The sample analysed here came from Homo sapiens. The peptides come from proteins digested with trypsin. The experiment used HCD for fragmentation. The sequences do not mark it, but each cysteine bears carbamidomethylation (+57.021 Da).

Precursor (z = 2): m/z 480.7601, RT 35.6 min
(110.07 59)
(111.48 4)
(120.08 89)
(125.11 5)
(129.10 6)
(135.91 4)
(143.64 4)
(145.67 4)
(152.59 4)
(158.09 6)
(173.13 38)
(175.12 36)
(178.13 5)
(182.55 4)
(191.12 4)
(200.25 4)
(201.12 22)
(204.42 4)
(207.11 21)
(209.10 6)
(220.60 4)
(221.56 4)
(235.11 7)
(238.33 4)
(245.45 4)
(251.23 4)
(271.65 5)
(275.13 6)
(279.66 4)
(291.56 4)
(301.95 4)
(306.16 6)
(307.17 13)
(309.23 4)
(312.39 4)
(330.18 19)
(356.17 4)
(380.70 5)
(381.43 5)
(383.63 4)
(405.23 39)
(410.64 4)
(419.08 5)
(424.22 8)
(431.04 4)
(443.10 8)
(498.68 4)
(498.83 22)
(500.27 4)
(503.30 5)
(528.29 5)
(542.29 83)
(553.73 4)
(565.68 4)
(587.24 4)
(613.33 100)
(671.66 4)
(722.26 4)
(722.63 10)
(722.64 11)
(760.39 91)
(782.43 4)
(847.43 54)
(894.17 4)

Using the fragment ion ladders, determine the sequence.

The precursor at m/z 480.7601, charge 2+, has a neutral mass of 959.506 Da.

y series, read from the C-terminus, starting from water plus a proton (19.018):
y1 175.12: +156.10 = R
y2 306.16: +131.04 = M
y3 405.23: +99.07 = V
y4 542.29: +137.06 = H
y5 613.33: +71.04 = A
y6 760.39: +147.06 = F
y7 847.43: +87.04 = S
Last y -> MH+ (whole peptide): 113.08 = L/I

The matched peptide reads LSFAHVMR and has a calculated mass of 959.501 Da. Caveat: nothing in these steps tells L from I.

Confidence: 99%
Identified fragments: 175.12: y1 +R | 306.16: y2 +M | 405.23: y3 +V | 542.29: y4 +H | 271.65: y4 2+ | 613.33: y5 +A | 307.17: y5 2+ | 760.39: y6 +F | 380.70: y6 2+ | 847.43: y7 +S | 424.22: y7 2+ | 201.12: b2 +LS | 158.09: y1-NH3 | 330.18: b3-H2O | 173.13: a2 | 207.11: int(SF-CO) | 209.10: int(AH) | 235.11: int(SF) | 356.17: int(FAH) | 110.07: imm. H | 120.08: imm. F